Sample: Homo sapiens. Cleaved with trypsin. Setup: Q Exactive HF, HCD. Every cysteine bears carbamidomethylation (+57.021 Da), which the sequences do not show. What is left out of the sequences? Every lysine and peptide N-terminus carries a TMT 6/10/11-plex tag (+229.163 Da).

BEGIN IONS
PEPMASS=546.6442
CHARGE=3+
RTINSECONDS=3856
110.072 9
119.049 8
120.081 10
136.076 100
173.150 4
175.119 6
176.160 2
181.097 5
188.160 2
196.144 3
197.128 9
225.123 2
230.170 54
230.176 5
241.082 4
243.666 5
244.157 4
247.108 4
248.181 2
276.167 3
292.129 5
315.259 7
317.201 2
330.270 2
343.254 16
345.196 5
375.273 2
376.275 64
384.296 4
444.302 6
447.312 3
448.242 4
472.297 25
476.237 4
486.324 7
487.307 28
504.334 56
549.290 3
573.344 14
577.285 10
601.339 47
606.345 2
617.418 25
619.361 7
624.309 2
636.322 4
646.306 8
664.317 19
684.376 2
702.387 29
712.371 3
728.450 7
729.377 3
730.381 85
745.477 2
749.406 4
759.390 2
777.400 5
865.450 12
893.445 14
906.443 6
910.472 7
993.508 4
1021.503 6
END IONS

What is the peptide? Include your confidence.
LEEEYQIQK - secure

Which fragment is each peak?
- imm(Y), 136.08
- intact tag, 230.17
- y_2-NH3²⁺, 244.16
- int. YQ, 292.13
- a_1, 315.26
- b_1, 343.25
- y_1, 376.28
- a_2, 444.30
- b_2, 472.30
- y_2-H2O, 486.32
- y_2-NH3, 487.31
- y_2, 504.33
- a_3, 573.34
- b_3, 601.34
- y_3, 617.42
- a_4, 702.39
- b_4-H2O, 712.37
- y_4-NH3, 728.45
- b_4, 730.38
- y_4, 745.48
- a_5, 865.45
- b_5, 893.45
- a_6, 993.51
- b_6, 1021.50

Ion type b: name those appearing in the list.
b1, b2, b3, b4, b5 and b6.